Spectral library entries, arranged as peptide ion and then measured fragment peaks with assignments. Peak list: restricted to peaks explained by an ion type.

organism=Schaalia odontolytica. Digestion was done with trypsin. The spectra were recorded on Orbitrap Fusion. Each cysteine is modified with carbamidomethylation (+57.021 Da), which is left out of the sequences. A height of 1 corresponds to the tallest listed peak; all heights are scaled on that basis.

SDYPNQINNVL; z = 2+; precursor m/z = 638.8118
132.102 0.323 y1+
136.076 1.000 Y immonium
203.066 0.273 b2+
328.159 0.245 internal-NNV
340.161 0.616 internal-PNQ
366.130 0.189 b3+
567.289 0.279 internal-PNQIN
681.330 0.783 internal-PNQINN
705.282 0.198 b6+
818.370 0.377 b7+
932.409 0.139 b8+
1029.429 0.357 b9-NH3+
1046.455 0.361 b9+
How sure: 99%

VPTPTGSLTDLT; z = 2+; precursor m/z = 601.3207
120.065 0.087 y1+
197.128 0.025 b2+
199.107 0.022 internal-PT
201.123 0.055 internal-SL
215.139 0.016 y2-H2O+
217.081 0.022 internal-TD
229.118 0.015 internal-DL
233.149 0.029 y2+
298.177 0.020 b3+
330.165 0.017 y3-H2O+
496.280 0.017 b5+
622.319 0.056 b7-H2O+
640.329 0.064 b7+
735.402 0.044 b8-H2O+
753.413 0.098 b8+
836.449 0.127 b9-H2O+
854.464 0.017 b9+
886.454 0.031 y9-H2O+
951.479 0.089 b10-H2O+
969.488 1.000 b10+
1064.562 0.015 b11-H2O+
1082.581 0.035 b11+
1084.560 0.020 y11-H2O+
How sure: 99%